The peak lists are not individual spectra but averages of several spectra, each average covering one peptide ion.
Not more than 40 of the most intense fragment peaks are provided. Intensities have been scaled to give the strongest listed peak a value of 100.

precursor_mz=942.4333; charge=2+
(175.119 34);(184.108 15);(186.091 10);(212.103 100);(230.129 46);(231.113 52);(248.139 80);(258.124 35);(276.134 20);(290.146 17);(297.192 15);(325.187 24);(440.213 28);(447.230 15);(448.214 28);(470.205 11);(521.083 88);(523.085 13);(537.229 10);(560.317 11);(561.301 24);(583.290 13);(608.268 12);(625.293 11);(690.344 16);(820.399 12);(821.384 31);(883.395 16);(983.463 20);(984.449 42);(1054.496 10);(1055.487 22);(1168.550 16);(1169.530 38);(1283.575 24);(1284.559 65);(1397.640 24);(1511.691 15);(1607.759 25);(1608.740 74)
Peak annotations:
| m/z | ion |
|---|---|
| 175.12 | y1 +R |
| 290.15 | y2 +N[Deamidated] |
| 448.21 | y4 +GT |
| 561.30 | y5 +L |
| 690.34 | y6 +E |
| 821.38 | y7 +M |
| 984.45 | y8 +Y |
| 1055.49 | y9 +A |
| 1169.53 | y10 +N |
| 1284.56 | y11 +D |
| 1397.64 | y12 +I |
| 1511.69 | y13 +N |
| 1608.74 | y14 +P |
| 276.13 | b2 +QF |
| 258.12 | b2-H2O |
| 470.21 | b4-NH3 |
| 583.29 | b5-NH3 |
| 883.40 | b8-NH3 |
| 248.14 | a2 |
| 184.11 | internal PN-CO |
| 186.09 | internal NA |
| 212.10 | internal PN |
| 325.19 | internal PNI |
| 440.21 | internal PNID |
| 625.29 | internal PNIDNA |
ID: QFPNIDNAYMELGTN[Deamidated]R
Chance of being right: 99%
Formula: C81H122N22O28S
Source protein: Glutamine-binding periplasmic protein (glnH, P0AEQ3)
Protein's organism: Escherichia coli
Stretches of unproven order: Q1-F2, G13-T14

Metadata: The biological source of the sample is Escherichia coli. The peptide ions were fragmented by HCD.